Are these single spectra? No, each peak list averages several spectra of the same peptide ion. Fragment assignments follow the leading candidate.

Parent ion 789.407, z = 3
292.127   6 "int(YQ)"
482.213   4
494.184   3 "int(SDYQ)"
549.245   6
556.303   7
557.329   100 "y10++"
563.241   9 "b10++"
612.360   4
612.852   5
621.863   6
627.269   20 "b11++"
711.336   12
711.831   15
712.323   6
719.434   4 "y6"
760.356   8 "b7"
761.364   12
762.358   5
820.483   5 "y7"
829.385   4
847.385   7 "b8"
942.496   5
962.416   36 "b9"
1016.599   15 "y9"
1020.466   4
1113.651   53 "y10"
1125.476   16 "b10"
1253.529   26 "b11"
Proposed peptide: KAC[Carbamidomethyl]ASLESDYQPPVTFVVVQK
Posterior probability: 0.90
Modified residues: carbamidomethylation on C3
Formula: C106H168N26O33S
Theoretical neutral mass: 2365.1988 Da
Cleavages seen: 8 of 20

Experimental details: Organism: Zea mays. Fragmented using CID.